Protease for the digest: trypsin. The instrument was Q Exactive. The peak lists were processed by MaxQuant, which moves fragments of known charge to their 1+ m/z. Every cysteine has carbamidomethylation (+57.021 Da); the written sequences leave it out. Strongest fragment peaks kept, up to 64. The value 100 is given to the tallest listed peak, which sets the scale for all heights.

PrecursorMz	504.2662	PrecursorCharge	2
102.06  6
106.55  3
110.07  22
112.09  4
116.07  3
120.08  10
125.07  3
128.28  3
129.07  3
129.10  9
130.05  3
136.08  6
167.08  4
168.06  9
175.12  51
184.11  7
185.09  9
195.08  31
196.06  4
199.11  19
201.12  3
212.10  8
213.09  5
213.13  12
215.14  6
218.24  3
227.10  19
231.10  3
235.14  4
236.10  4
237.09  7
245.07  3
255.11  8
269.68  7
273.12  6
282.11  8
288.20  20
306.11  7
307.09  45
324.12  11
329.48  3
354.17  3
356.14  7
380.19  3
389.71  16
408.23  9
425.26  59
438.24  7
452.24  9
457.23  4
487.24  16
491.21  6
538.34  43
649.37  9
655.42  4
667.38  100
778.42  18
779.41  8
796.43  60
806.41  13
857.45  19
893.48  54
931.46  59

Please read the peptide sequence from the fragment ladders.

The neutral mass is 1006.518 Da for the 2+ precursor at m/z 504.2662.

Take water plus a proton (19.018) as the start and read the y series from the C-terminus:
y1 175.12: +156.10 = R
y2 288.20: +113.08 = L/I
y3 425.26: +137.06 = H
y4 538.34: +113.08 = L/I
y5 667.38: +129.04 = E
y6 796.43: +129.05 = E
y7 893.48: +97.05 = P
Last y -> MH+ (whole peptide): 114.05 = N

Answer: the peptide is NPEEIHLR, with calculated mass 1006.520 Da. These steps cannot tell L from I.

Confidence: 99%
Matched peaks:
- y5+, 667.38
- y6+, 796.43
- y3+, 425.26
- y7+, 893.48
- y1+, 175.12
- y4+, 538.34
- b2-NH3+, 195.08
- Imm-H, 110.07
- y2+, 288.20
- internal PE-CO, 199.11
- internal PE, 227.10
- y6-H2O+, 778.42
- y6-H2O++, 389.71
- b3-NH3+, 324.12
- y3-NH3+, 408.23
- y5-H2O+, 649.37
- b2+, 212.10
- y4++, 269.68
- internal PEE, 356.14
- a2+, 184.11
- y7-H2O++, 438.24
- Imm-E, 102.06
- Imm-R-NH3, 112.09
- internal EIH, 380.19